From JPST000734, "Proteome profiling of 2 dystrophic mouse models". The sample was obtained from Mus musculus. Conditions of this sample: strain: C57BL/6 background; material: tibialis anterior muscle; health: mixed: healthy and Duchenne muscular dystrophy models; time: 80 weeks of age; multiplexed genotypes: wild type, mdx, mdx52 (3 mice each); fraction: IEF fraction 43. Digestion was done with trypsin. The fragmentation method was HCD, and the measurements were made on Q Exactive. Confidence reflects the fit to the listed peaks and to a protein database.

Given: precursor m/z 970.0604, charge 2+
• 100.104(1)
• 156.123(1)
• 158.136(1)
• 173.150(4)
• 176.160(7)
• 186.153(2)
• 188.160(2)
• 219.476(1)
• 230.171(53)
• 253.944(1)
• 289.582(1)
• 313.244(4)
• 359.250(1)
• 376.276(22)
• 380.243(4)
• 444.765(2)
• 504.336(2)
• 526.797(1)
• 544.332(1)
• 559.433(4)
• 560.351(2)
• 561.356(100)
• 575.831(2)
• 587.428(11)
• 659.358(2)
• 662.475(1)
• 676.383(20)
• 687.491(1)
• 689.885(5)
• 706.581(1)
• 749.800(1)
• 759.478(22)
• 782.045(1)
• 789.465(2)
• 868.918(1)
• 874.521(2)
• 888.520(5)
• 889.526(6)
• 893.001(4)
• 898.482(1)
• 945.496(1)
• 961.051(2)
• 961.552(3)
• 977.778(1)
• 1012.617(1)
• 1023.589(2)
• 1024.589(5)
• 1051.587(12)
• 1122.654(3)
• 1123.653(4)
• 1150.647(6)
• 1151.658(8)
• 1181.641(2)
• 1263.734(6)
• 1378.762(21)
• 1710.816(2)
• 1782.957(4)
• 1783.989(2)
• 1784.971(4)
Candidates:
1. [+229.1629]-K[+229.1629]GDEYVIN[+0.9840]GQK[+229.1629] [almost certain, 99%]
Mods: a TMT 6/10/11-plex tag on the N-terminus, a TMT 6/10/11-plex tag on K1, deamidation on N8 and a TMT 6/10/11-plex tag on K11; Precursor mass error: +1.6 ppm; Intensity explained: 79%; Backbone bonds with an ion: 9 of 10; Species: Mus musculus; Order not shown by the fragments: G2-D3
Matched peaks: 376.276: y1+ +K[+229.1629]; 504.336: y2+ +Q; 561.356: y3+ +G; 676.383: y4+ +N[+0.9840]; 789.465: y5+ +I; 587.428: b1+ +[+229.1629]-K[+229.1629]; 759.478: b3+ +GD; 888.520: b4+ +E; 1051.587: b5+ +Y; 1150.647: b6+ +V; 575.831: b6++; 1263.734: b7+ +I; 1378.762: b8+ +N[+0.9840]; 689.885: b8++; 359.250: y1-NH3+; 544.332: y3-NH3+; 659.358: y4-NH3+; 559.433: a1+; 1023.589: a5+; 1122.654: a6+; 961.051: precursor-H2O++; 961.552: precursor-NH3++; 230.171: whole tag; 1151.658: b6+ isotope